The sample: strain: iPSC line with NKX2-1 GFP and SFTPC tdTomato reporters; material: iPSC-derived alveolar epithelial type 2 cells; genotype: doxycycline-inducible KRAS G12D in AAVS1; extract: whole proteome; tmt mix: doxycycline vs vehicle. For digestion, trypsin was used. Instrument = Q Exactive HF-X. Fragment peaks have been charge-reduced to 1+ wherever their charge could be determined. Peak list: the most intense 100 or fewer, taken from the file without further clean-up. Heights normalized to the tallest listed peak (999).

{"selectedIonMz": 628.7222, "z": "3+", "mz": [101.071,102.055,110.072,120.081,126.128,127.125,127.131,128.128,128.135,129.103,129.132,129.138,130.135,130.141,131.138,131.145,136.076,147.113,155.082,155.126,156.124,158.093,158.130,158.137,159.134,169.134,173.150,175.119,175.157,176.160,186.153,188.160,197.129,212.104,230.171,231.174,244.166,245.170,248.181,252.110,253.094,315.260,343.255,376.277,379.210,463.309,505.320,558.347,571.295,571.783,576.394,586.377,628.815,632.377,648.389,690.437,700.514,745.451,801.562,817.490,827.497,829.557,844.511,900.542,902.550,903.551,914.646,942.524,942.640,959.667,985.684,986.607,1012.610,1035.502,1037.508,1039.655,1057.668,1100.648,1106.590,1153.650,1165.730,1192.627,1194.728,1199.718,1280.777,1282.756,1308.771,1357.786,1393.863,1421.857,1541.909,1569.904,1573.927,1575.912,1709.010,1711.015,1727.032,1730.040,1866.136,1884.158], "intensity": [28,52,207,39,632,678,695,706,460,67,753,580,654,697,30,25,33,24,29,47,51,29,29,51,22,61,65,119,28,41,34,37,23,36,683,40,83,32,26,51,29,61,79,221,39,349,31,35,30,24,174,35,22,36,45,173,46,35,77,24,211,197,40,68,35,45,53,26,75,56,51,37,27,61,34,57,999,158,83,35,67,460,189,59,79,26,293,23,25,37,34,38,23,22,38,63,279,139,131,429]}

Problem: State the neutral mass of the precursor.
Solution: 1883.145 Da; that is (m/z − 1.00728) times 3.

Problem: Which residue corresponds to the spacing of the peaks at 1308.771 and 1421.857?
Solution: The two peaks differ by 113.086; this matches leucine or isoleucine (L/I), residue mass 113.084.

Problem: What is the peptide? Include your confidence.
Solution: [+229.1629]-IK[+229.1629]ELDHNISK[+229.1629]
Certainty: confident

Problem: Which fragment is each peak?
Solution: b5 (1057.67); tag reporter (129.13); tag reporter (128.13); tag reporter (130.14); tag reporter (127.13); cleaved tag (230.17); tag reporter (127.13); tag reporter (130.14); tag reporter (126.13); tag reporter (129.14); tag reporter (128.14); p (1884.16); y2 (463.31); b7 (1308.77); y1 (376.28); y5 (827.50); imm H (110.07); b3 (829.56); b6 (1194.73); y3 (576.39); y4 (690.44); b1 (343.26); a7 (1280.78); a3 (801.56); b4 (942.64); a1 (315.26); b5-H2O (1039.66); a4 (914.65); imm E (102.06); internal HN (252.11); b2 (700.51); cleaved tag 13C (231.17); b8 (1421.86); y9 (1541.91); tag reporter (131.14); internal DH (253.09); y6 (942.52); tag reporter (131.15); a8 (1393.86)

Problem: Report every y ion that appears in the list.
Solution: y1, y2, y3, y4, y5, y6 and y9.

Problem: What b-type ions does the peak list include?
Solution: b1, b2, b3, b4, b5, b6, b7 and b8.